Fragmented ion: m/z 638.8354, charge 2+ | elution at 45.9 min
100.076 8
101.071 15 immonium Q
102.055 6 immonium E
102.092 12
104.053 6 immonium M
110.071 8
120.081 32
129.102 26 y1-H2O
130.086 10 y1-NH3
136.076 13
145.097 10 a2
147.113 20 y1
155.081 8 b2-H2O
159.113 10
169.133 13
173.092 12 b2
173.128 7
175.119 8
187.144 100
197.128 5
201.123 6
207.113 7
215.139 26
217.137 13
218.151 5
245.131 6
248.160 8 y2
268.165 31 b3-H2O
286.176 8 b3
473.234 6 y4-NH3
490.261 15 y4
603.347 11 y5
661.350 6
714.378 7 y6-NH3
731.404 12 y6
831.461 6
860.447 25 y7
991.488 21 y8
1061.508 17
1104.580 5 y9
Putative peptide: ATLMEQLNQTK
Confidence: 90%
Alternatives: none
Mods: none
Chemical formula: C53H93N15O19S
Calculated monoisotopic mass: 1275.6493 Da
Backbone bonds with an ion: 8 of 10
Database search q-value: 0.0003
Protein: Kinesin-like kinetochore motor protein CENP-meta (cmet, Q9NCG0)
Protein positions: 1399-1409
Protein's organism: Drosophila melanogaster
Residues whose order the peaks leave open: A1-T2, N8-Q9

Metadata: The sample derives from Drosophila melanogaster. Digestion: trypsin. Spectra were acquired by HCD fragmentation; the instrument was Q Exactive.